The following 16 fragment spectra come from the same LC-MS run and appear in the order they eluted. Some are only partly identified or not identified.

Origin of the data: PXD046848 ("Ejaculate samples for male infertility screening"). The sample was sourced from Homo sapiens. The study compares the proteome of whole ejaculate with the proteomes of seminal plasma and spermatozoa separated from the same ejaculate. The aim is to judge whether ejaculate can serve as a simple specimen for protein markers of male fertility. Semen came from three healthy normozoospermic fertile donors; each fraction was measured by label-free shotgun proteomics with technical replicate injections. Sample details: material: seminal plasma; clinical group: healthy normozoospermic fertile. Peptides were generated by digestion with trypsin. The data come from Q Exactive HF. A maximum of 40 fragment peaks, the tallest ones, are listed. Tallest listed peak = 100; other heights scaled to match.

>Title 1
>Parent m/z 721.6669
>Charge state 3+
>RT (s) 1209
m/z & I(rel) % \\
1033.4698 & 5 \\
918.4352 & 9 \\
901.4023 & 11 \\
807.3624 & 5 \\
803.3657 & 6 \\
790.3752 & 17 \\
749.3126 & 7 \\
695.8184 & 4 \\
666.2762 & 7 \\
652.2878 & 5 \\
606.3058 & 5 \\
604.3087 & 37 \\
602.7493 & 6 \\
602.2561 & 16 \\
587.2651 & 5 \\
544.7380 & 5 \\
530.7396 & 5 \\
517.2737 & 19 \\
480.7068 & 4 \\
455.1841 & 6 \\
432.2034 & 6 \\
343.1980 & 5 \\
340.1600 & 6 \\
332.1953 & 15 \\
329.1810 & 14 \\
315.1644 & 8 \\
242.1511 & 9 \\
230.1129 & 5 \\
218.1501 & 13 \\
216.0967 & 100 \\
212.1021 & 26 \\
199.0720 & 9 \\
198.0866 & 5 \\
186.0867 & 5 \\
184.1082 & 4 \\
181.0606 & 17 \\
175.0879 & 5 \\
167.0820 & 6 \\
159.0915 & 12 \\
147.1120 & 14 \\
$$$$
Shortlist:
1) SQIQTPNPNQDQWSGQNAK + a sodium ion in place of a proton (+21.982 Da) (site open) [90%]
Peaks accounted for:
147.1120  y1
159.0915  imm. W
184.1082  internal PN-CO
186.0867  internal GQ
198.0866  b2-H2O
199.0720  b2-NH3
212.1021  internal PN
216.0967  b2
218.1501  y2
230.1129  internal QT
242.1511  internal QI
315.1644  y3-NH3
329.1810  b3
332.1953  y3
340.1600  internal PNQ
343.1980  internal IQT
517.2737  y5
604.3087  y6
790.3752  y7
803.3657  y14^2
901.4023  y8-NH3
918.4352  y8

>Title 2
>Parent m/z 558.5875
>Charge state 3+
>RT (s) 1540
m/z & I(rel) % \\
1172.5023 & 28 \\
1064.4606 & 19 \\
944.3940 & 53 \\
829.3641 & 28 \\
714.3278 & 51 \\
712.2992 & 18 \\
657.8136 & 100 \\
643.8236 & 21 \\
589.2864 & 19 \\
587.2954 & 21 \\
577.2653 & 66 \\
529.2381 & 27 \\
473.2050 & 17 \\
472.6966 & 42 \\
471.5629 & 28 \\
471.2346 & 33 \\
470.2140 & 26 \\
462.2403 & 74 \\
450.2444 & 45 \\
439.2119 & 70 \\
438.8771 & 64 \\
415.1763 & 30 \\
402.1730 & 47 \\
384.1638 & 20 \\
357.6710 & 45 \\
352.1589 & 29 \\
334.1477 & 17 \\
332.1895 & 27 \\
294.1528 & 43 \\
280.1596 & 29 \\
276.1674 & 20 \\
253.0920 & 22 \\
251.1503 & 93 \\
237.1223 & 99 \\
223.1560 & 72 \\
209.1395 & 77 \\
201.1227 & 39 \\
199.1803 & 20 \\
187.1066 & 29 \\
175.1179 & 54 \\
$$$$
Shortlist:
1) LSVAPEMDIMDYC[+57.0215]K isolated at M+2 [45%]
2) none of these [55%]
Peaks accounted for:
201.1227  b2
415.1763  y6^2
470.2140  y3
472.6966  y7^2
829.3641  y6
944.3940  y7

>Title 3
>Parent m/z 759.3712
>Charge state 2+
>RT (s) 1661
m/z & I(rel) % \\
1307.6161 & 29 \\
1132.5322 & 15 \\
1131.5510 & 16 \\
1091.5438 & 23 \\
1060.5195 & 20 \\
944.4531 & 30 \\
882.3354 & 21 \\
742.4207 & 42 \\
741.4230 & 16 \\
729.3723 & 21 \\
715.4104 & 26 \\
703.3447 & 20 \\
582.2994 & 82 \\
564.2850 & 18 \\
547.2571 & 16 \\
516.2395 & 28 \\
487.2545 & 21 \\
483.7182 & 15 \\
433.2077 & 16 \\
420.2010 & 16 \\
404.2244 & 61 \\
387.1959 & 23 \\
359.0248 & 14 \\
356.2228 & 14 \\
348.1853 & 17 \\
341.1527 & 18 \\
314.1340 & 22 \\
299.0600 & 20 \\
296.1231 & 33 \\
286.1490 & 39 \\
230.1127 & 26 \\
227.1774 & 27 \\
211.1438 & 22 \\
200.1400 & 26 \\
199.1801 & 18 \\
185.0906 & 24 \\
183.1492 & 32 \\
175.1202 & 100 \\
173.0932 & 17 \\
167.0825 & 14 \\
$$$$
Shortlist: no confident match

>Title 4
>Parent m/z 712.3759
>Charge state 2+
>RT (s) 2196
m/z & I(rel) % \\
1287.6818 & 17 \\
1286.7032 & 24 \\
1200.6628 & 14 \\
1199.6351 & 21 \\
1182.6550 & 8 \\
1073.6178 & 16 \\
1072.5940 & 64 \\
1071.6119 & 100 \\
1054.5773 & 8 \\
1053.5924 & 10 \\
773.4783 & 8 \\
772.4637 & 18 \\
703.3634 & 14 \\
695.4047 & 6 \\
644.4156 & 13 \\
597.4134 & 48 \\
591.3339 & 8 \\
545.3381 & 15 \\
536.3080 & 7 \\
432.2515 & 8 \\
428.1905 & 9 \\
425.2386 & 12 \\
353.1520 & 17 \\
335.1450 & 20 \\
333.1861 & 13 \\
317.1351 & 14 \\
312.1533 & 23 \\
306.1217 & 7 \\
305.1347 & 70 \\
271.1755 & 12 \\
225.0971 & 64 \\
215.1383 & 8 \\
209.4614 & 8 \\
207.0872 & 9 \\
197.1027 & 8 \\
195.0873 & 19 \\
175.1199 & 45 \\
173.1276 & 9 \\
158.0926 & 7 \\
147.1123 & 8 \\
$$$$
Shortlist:
1) HSQPW[+15.9949]QVLVASR [70%]
2) HSQP[+15.9949]WQVLVASR [5%]
3) none of these [25%]
Peaks accounted for (first sequence):
158.0926  y1-NH3
175.1199  y1
197.1027  a2
207.0872  b2-H2O
225.0971  b2
333.1861  y3
335.1450  b3-H2O
353.1520  b3
428.1905  internal QPW[+15.9949]
432.2515  y4
536.3080  y9^2
545.3381  y5
591.3339  y10-H2O^2
644.4156  y6
703.3634  precursor-H2O^2
772.4637  y7
1053.5924  y9-H2O
1054.5773  y9-NH3
1071.6119  y9
1199.6351  y10
1286.7032  y11

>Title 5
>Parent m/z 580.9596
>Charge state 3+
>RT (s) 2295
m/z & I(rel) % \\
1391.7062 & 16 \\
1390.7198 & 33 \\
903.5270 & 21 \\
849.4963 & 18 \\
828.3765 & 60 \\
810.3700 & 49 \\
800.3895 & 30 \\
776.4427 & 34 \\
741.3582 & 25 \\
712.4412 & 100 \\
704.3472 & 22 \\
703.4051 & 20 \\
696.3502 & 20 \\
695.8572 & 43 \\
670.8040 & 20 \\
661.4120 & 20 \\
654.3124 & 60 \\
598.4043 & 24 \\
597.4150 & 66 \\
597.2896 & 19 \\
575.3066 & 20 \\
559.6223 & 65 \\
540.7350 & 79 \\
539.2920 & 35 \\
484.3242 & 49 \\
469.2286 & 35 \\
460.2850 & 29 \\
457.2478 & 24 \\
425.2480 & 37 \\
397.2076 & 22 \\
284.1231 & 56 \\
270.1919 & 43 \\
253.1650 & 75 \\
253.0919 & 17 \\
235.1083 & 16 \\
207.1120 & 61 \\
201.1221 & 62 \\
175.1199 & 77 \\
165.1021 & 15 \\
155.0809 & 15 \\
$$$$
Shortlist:
1) LRPGDDSSHDLM[+15.9949]LLR [99%]
Error: -3.2 ppm
Bonds covered: 10 of 14
Peaks accounted for:
155.0809  internal PG
175.1199  y1
253.0919  internal HD
253.1650  b2-NH3
270.1919  b2
425.2480  y7-CH4SO^2
457.2478  y7^2
484.3242  y4-CH4SO
539.2920  b5
540.7350  b10^2
597.2896  b11^2
654.3124  b6
661.4120  y5
670.8040  b12^2
712.4412  y6-CH4SO
741.3582  b7
776.4427  y6
800.3895  a8
810.3700  b8-H2O
828.3765  b8
849.4963  y7-CH4SO

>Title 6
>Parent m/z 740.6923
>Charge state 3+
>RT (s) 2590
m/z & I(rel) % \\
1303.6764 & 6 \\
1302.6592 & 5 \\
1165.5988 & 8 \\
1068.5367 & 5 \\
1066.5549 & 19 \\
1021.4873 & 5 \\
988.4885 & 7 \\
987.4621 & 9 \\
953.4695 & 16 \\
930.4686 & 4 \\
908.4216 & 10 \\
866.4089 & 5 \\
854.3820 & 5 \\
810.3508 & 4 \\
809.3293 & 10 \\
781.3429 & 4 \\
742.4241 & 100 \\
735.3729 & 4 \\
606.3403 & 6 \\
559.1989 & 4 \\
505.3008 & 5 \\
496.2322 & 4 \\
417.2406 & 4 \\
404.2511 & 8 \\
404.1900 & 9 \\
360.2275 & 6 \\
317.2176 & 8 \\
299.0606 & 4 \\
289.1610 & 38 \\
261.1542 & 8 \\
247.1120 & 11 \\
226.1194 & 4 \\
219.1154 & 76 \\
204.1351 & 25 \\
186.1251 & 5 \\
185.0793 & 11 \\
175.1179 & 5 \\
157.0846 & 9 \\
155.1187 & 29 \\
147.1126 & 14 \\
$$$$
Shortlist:
1) M[+15.9949]VN[+0.9840]GQEELHVISMETTSIGK [60%]
2) M[+15.9949]VNGQEELHVISMETTSIGK isolated at M+1 [20%]
3) M[+15.9949]VNGQ[+0.9840]EELHVISMETTSIGK [10%]
4) none of these [10%]
Peaks accounted for (first sequence):
147.1126  y1
186.1251  y2-H2O
204.1351  y2
219.1154  a2
247.1120  b2
317.2176  y3
404.2511  y4
505.3008  y5
606.3403  y6
953.4695  y9
987.4621  y18^2
1066.5549  y10
1165.5988  y11
1302.6592  y12

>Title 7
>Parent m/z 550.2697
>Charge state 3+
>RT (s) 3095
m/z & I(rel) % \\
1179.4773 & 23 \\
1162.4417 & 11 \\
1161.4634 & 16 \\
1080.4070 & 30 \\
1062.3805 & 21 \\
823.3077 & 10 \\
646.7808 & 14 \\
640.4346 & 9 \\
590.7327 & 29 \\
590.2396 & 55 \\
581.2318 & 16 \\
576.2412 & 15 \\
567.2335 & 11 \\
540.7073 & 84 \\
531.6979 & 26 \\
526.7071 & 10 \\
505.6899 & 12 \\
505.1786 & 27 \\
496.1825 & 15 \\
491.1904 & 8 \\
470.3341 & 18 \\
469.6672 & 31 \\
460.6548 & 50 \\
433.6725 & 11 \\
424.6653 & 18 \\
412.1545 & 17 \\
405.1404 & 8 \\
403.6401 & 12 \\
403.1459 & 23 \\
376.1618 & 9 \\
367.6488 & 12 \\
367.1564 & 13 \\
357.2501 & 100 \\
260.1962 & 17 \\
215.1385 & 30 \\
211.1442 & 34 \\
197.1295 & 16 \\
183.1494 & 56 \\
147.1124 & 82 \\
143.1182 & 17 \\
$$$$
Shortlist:
1) ELGIC[+57.0215]PDDAAVIPIK + a calcium ion in place of two protons (+37.947 Da) (site open) [90%]
Peaks accounted for:
147.1124  y1
215.1385  a2
260.1962  y2
357.2501  y3
470.3341  y4
640.4346  y6
823.3077  b7
1062.3805  b10-H2O
1080.4070  b10
1161.4634  b11-H2O
1179.4773  b11

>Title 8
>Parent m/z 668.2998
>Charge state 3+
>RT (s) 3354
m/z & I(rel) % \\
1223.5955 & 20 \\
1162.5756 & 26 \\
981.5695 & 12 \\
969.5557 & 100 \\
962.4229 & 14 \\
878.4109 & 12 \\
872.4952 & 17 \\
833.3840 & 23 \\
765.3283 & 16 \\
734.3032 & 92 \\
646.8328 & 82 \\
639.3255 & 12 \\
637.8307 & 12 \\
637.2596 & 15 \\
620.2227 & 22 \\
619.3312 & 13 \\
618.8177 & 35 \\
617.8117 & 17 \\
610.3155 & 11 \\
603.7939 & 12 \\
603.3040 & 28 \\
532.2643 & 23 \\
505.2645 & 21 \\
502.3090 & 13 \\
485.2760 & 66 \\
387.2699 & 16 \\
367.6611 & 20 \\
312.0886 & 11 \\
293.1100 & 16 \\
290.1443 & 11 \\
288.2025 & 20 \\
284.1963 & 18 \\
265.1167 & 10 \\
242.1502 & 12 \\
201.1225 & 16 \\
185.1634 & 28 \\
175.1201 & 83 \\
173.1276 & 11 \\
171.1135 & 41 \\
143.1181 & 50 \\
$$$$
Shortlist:
1) QLC[+57.0215]SFEIYEVPW[+31.9898]EDR [85%]
2) none of these [15%]
Error: -0.1 ppm
Bonds covered: 9 of 14
Peaks accounted for:
175.1201  y1
242.1502  b2
290.1443  y2
367.6611  y5^2
505.2645  internal IYEV
620.2227  y4-NH3
637.2596  y4
734.3032  y5
765.3283  b6
833.3840  y6
878.4109  b7
962.4229  y7

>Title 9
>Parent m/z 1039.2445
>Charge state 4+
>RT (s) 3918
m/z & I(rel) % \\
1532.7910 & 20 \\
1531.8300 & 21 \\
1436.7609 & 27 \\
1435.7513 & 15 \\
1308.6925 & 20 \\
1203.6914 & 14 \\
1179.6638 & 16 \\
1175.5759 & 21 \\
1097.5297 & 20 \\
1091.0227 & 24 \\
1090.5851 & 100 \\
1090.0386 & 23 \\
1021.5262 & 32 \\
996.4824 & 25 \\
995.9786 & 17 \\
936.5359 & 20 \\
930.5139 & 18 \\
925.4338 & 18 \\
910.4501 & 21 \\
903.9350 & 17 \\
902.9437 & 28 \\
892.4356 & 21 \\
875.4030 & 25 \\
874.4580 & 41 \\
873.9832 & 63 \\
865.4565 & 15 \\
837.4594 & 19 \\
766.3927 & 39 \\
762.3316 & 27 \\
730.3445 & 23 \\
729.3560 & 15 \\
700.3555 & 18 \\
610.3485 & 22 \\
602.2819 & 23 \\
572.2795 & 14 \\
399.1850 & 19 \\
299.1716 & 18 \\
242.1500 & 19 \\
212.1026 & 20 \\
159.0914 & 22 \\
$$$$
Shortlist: unassigned

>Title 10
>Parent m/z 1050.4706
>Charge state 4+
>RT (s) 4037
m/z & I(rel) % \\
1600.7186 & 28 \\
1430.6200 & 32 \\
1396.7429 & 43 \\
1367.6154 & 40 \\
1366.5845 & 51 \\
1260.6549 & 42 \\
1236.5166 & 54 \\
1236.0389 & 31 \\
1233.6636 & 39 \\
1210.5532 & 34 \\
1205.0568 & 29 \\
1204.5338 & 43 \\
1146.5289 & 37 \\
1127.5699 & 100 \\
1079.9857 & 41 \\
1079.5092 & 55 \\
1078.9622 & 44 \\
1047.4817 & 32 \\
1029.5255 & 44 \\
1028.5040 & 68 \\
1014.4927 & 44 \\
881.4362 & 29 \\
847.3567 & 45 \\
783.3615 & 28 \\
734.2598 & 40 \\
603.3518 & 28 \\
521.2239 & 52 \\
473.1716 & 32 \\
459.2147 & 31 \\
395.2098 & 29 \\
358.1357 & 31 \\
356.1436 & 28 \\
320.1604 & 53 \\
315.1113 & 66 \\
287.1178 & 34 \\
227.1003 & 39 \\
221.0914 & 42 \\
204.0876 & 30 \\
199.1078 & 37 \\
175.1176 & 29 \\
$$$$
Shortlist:
1) IPVGHVDYFVN[+0.9840]GGQDQPGC[+57.0215]PTFFYAGYSYLIC[+57.0215]DHM[+15.9949]R isolated at M+1 [60%]
2) IPVGHVDYFVNGGQDQPGC[+57.0215]PTFFYAGYSYLIC[+57.0215]DHM[+15.9949]R isolated at M+2 [15%]
3) IPVGHVDYFVNGGQ[+0.9840]DQPGC[+57.0215]PTFFYAGYSYLIC[+57.0215]DHM[+15.9949]R isolated at M+1 [5%]
4) IPVGHVDYFVNGGQDQ[+0.9840]PGC[+57.0215]PTFFYAGYSYLIC[+57.0215]DHM[+15.9949]R isolated at M+1 [5%]
Peaks accounted for (first sequence):
175.1176  y1
315.1113  internal PGC[+57.0215]
395.2098  y3-CH4SO
459.2147  y3
603.3518  b6
734.2598  y5
847.3567  y6
881.4362  b8
1028.5040  b9
1078.9622  y17^2
1127.5699  b10
1146.5289  y9-CH4SO
1210.5532  y9
1236.0389  y20^2
1430.6200  y11

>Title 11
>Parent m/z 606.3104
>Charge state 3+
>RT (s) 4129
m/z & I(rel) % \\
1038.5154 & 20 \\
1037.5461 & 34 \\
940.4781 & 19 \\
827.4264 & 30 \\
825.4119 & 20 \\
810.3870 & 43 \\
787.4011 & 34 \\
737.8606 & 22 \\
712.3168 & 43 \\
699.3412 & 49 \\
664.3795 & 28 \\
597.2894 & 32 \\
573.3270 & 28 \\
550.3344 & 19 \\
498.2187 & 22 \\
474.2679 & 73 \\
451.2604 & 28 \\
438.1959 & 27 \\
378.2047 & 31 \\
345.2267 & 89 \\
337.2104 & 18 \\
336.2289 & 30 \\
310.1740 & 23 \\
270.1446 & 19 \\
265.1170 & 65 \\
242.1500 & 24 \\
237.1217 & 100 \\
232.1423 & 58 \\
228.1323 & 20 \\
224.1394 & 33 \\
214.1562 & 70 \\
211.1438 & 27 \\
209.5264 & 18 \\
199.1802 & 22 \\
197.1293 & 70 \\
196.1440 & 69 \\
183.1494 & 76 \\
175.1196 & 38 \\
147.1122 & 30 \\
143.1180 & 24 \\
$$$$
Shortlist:
1) QIVAGVNYFLDVELGR plus an aluminium ion in place of three protons (+23.958 Da), site not determined [90%]
Peaks accounted for:
175.1196  y1
214.1562  a2
224.1394  b2-H2O
232.1423  y2
242.1500  b2
345.2267  y3
451.2604  b5-H2O
474.2679  y4
550.3344  b6-H2O
573.3270  y5
664.3795  b7-H2O
712.3168  y6
825.4119  y7
827.4264  b8-H2O

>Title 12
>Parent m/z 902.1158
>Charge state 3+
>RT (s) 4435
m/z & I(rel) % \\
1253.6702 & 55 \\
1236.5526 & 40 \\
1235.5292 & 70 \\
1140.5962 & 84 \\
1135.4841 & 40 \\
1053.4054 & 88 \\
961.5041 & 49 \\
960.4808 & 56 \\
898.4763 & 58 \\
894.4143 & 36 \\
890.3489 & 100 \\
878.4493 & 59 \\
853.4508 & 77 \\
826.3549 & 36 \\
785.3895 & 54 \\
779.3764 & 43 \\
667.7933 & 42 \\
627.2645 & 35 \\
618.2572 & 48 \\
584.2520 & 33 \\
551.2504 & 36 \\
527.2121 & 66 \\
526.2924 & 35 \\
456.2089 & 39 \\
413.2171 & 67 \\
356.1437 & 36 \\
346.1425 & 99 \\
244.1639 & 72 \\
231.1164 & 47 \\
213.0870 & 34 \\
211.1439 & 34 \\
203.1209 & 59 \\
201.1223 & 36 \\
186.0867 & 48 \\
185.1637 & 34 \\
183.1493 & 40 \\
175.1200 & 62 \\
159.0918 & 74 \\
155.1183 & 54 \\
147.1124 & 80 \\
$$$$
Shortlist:
1) RM[+15.9949]PC[+71.0371]AEDYLSVVLNQLC[+57.0215]VLHEK [35%]
2) none of these [65%]
Peaks accounted for:
147.1124  y1
201.1223  internal LS
413.2171  y3
526.2924  y4
527.2121  b8^2
618.2572  b10-H2O^2
627.2645  b10^2
667.7933  b11-H2O^2
785.3895  y6
826.3549  b7-CH4SO
890.3489  b7
898.4763  y7
960.4808  b16^2
1053.4054  b8
1140.5962  y9
1235.5292  b10-H2O
1253.6702  y10

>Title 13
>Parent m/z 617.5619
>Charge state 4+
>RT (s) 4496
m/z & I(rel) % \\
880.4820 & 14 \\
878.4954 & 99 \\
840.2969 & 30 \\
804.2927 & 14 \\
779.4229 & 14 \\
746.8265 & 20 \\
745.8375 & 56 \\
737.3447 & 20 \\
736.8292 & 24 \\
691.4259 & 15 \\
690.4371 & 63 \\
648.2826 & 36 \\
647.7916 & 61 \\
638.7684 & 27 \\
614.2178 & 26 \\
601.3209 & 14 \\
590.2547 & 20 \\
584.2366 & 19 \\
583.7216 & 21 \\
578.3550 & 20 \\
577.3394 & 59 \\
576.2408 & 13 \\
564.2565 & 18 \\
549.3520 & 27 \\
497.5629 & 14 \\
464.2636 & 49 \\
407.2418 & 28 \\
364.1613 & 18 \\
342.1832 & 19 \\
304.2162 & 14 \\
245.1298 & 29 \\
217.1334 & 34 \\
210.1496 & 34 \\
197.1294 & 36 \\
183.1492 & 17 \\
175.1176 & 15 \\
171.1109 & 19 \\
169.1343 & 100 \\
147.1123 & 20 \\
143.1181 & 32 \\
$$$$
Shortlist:
1) AVVHGILMGVPVPFPIPEPDGC[+57.0215]K + a potassium ion in place of a proton (+37.956 Da) (site open) [90%]
Peaks accounted for:
143.1181  a2
147.1123  y1
169.1343  internal VP-CO
171.1109  b2
197.1294  internal VP
245.1298  internal LM
342.1832  internal PFP
364.1613  y3
407.2418  b4
464.2636  b5
549.3520  a6
576.2408  y5
577.3394  b6
590.2547  y10-H2O^2
638.7684  y11-H2O^2
647.7916  y11^2
690.4371  b7
736.8292  y13-H2O^2
745.8375  y13^2
840.2969  y7
878.4954  b9

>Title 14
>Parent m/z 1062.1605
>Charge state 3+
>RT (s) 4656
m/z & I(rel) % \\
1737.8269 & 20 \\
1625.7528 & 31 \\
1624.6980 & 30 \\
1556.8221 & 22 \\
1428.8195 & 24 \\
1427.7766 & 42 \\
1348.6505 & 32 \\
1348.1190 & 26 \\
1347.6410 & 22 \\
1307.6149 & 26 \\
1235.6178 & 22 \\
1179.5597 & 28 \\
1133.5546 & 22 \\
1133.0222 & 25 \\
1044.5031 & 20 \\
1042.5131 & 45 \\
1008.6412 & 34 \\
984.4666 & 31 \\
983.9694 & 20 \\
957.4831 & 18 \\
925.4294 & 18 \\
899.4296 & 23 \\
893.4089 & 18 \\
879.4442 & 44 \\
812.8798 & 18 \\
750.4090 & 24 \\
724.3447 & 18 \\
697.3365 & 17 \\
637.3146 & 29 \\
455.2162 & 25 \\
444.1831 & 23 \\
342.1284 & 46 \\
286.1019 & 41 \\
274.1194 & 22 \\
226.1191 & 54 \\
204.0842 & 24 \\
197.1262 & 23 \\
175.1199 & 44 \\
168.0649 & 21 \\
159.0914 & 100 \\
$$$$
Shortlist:
1) ESSWPQGFGQ[+0.9840]LTQLGMEQHYELGEYIR [30%]
2) ESSWPQGFGQLTQLGMEQHYELGEYIR isolated at M+1 [25%]
3) ESSWPQGFGQLTQ[+0.9840]LGMEQHYELGEYIR [20%]
4) ESSWPQ[+0.9840]GFGQLTQLGMEQHYELGEYIR [5%]
5) none of these [20%]
Peaks accounted for (first sequence):
159.0914  imm. W
175.1199  y1
286.1019  b3-H2O
637.3146  y5
750.4090  y6
812.8798  y13^2
879.4442  y7
983.9694  y16^2
984.4666  y16^2 isotope
1042.5131  y8
1133.5546  y19^2
1179.5597  y9
1307.6149  y10
1348.1190  y23^2
1737.8269  y14

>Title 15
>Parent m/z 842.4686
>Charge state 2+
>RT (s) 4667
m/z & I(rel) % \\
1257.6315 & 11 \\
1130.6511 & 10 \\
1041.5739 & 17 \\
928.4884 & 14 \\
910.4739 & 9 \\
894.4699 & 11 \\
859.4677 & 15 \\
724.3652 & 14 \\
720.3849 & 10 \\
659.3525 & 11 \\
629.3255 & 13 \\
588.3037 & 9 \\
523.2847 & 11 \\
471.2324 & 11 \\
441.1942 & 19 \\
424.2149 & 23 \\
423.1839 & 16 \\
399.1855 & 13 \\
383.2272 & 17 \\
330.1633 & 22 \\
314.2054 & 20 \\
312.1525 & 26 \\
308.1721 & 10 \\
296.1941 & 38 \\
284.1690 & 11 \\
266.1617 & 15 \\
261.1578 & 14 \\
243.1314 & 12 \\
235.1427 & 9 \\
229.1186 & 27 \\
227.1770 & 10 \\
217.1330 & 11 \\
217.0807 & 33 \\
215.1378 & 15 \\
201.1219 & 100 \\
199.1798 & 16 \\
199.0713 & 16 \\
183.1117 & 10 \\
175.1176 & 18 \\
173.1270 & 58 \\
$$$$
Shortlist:
1) ELSE[-18.0106]LSLLSLYGIHK [35%]
2) none of these [65%]
Peaks accounted for:
215.1378  a2
243.1314  b2
284.1690  y2
312.1525  b3-H2O
330.1633  b3
423.1839  b4-H2O
441.1942  b4
1130.6511  y10

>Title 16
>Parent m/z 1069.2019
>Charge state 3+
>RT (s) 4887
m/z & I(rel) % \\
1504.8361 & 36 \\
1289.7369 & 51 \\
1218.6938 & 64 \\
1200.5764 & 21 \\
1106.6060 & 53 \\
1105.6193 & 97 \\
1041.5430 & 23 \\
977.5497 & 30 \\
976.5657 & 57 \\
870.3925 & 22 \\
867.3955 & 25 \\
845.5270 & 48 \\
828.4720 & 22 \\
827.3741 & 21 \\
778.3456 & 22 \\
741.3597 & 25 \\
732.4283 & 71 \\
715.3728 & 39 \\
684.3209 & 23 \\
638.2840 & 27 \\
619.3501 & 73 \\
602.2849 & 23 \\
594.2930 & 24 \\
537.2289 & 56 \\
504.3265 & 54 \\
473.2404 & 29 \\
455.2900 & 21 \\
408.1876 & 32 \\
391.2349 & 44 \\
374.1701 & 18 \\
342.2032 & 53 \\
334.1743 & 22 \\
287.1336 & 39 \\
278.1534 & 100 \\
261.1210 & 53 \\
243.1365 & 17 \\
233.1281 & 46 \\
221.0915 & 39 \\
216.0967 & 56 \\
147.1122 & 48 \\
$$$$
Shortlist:
1) YGIPYFETSAAN[+0.9840]GTNISQAIEMLLDLIMK isolated at M+1 [65%]
2) YGIPYFETSAANGTN[+0.9840]ISQAIEMLLDLIMK isolated at M+1 [15%]
3) YGIPYFETSAANGTNISQAIEMLLDLIMK isolated at M+2 [10%]
Peaks accounted for (first sequence):
147.1122  y1
216.0967  internal TN
221.0915  b2
243.1365  internal IE
278.1534  y2
287.1336  internal SQA
334.1743  b3
342.2032  internal LLD
391.2349  y3
455.2900  internal LLDL
473.2404  internal MLLD
504.3265  y4
594.2930  b5
619.3501  y5
638.2840  internal PYFET
732.4283  y6
741.3597  b6
845.5270  y7
870.3925  b7
976.5657  y8
1105.6193  y9
1200.5764  b11
1218.6938  y10
1289.7369  y11
1504.8361  y13